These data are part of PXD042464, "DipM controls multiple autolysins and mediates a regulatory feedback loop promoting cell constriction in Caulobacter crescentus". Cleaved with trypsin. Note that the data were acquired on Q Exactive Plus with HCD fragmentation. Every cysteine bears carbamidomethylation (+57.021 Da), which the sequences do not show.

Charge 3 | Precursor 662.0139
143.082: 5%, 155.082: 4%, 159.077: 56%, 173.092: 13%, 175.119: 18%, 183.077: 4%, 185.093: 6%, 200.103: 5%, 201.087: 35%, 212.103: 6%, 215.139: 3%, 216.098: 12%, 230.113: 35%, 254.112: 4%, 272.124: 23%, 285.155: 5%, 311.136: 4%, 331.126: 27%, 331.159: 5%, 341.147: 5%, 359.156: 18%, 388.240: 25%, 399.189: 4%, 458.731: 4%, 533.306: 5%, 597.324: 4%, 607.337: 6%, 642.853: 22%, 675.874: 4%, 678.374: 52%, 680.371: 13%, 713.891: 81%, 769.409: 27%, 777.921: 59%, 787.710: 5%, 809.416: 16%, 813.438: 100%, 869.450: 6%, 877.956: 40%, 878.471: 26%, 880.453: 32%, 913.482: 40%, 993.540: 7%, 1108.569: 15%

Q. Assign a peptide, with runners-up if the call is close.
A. SAAEAQAAAALLAEAAADGRR
Chance of being right: 99%

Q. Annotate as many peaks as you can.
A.
ion	m/z
int. AA	143.082
b2	159.077
int. AE-CO	173.092
y1	175.119
int. AE-H2O	183.077
int. AQ	200.103
int. AE	201.087
b3-H2O	212.103
b3	230.113
int. AAE-H2O	254.112
int. AAE	272.124
int. AAAA	285.155
a4	331.159
b4-H2O	341.147
b4	359.156
y3	388.240
y9++	458.731
y12++	607.337
y13++	642.853
y14++	678.374
y15++	713.891
y16-NH3++	769.409
y16++	777.921
y17++	813.438
y18-NH3++	869.450
y18++	877.956
y19++	913.482